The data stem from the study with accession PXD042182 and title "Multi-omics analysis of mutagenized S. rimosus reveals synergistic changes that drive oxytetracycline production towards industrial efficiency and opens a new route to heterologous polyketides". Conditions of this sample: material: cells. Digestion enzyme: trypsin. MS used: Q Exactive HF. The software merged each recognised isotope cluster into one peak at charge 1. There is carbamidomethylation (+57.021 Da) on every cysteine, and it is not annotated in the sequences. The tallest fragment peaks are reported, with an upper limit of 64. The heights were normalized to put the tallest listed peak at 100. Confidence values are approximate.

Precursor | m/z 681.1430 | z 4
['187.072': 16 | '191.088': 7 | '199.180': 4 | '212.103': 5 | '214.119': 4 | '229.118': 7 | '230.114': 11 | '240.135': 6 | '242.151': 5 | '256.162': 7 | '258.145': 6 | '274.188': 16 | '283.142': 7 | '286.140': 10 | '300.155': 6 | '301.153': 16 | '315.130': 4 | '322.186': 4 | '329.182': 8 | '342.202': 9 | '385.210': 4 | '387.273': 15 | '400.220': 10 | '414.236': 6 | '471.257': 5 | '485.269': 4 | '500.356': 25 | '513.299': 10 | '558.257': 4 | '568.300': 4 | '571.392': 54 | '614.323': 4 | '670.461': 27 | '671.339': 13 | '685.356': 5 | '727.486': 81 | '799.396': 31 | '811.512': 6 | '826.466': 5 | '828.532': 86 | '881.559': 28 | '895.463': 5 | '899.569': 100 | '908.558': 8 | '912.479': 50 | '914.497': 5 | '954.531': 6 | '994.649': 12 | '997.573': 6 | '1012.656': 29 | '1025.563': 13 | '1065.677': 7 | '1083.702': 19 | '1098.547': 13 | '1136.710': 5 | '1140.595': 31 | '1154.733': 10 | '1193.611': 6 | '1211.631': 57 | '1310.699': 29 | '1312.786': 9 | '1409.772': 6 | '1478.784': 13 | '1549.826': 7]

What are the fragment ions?
274.188: y2
387.273: y3
500.356: y4
571.392: y5
670.461: y6
727.486: y7
828.532: y8
899.569: y9
1012.656: y10
1083.702: y11
1154.733: y12
1312.786: y14
187.072: b2
315.130: b3
558.257: b5
671.339: b6
799.396: b7
912.479: b8
1025.563: b9
1140.595: b10
1211.631: b11
1310.699: b12
1409.772: b13
811.512: y8-NH3
881.559: y9-H2O
994.649: y10-H2O
1065.677: y11-H2O
1136.710: y12-H2O
895.463: b8-NH3
1193.611: b11-H2O
1478.784: b14-H2O
1549.826: b15-H2O
997.573: a9
212.103: internal SAA-H2O
214.119: internal AAA
229.118: internal LD
230.114: internal SAA
240.135: internal VSA-H2O
242.151: internal LQ
258.145: internal VSA
286.140: internal DAV
300.155: internal LDA
301.153: internal SAAA
329.182: internal VSAA
342.202: internal LLD
385.210: internal DAVV

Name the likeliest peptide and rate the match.
* GEQDKLQLLDAVVSAAAIATGVALLVR	99%

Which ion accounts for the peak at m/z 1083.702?
The ion observed at m/z 1083.702 is y11. It represents the last 11 residues (AIATGVALLVR), charge 1+.

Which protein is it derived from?
DUF4235 domain-containing protein (SRIMR7_11740, A0ABY3YXP4), residues 41 to 67.

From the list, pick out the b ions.
b2, b3, b5, b6, b7, b8, b9, b10, b11, b12 and b13.